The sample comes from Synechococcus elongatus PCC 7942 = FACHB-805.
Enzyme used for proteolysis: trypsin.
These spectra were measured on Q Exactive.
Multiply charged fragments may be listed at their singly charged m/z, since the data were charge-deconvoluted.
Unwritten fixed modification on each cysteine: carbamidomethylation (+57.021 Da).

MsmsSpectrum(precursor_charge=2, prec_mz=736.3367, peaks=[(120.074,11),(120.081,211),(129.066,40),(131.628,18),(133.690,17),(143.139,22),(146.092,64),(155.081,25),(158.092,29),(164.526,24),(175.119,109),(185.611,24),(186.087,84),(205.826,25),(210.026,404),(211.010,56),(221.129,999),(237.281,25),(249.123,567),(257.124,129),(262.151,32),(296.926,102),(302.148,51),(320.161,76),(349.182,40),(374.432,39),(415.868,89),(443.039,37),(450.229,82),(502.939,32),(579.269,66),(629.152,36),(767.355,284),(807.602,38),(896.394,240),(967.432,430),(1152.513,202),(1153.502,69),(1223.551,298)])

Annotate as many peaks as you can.
mz,ion
175.119,y(1)
262.151,y(2)
349.182,y(3)
450.229,y(4)
579.269,y(5)
767.355,y(7)
896.394,y(8)
967.432,y(9)
1152.513,y(11)
1223.551,y(12)
249.123,b(2)
320.161,b(3)
158.092,y(1)-NH3
302.148,b(3)-H2O
221.129,a(2)
129.066,int(AG)
186.087,int(GQ)
257.124,int(AGQ)
120.081,imm(F)

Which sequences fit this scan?
TFAGQAETSETSSR - 0.99

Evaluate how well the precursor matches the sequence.
Taking 736.3366 as the calculated m/z, the error equals +0.1 ppm.

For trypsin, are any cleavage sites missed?
No missed sites.